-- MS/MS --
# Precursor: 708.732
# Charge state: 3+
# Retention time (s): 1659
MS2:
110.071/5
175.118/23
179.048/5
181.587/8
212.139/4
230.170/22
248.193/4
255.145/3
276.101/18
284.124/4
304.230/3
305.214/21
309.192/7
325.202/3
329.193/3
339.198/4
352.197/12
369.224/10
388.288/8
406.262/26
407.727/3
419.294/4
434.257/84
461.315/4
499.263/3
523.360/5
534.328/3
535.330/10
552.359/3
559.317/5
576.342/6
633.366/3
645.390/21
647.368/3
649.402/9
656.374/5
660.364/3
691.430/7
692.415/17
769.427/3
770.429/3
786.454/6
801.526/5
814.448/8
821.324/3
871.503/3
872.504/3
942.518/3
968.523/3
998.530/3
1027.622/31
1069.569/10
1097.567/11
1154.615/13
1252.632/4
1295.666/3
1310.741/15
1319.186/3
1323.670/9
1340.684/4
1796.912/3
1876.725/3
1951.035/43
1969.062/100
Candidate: (+304.21)-RDTHPGEPEK(+304.21)PPR
Estimated probability: 99%
Alternative assignments: nothing close
Formula: C80[13C]14H152N24[15N]4O27; Monoisotopic mass: 2123.1733 Da; Matched intensity: 30%; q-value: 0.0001; Protein match: Myelin expression factor 2 (Myef2, Q8C854); Organism: Mus musculus; Order not fixed by the main ion series: P5-G6, P8-E9
Explained peaks: y6 = 1027.62; y1 = 175.12; intact tag = 305.21; y9 = 1310.74; y3-NH3 = 352.20; b7 = 1097.57; a7 = 1069.57; y3 = 369.22; b9 = 1323.67; b4 = 814.45; a4 = 786.45; b2 = 576.34; b2-NH3 = 559.32; imm. H = 110.07; y4 = 801.53; PGE internal = 284.12; b3^2+ = 339.20; b1 = 461.32; a9 = 1295.67; b3-NH3 = 660.36; PGEPEK(+304.21) internal = 942.52; y2-NH3 = 255.15; b4^2+ = 407.73; b6 = 968.52

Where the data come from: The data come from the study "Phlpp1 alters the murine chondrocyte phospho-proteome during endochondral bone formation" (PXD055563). The sample was prepared from Mus musculus. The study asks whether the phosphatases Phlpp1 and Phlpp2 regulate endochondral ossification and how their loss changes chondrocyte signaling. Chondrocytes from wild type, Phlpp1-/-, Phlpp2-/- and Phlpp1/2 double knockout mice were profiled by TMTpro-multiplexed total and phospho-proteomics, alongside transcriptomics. Sample details: material: chondrocytes; extract: total protein (unenriched); fraction: 08. Protease for the digest: trypsin. MS/MS acquired on Orbitrap Fusion Lumos.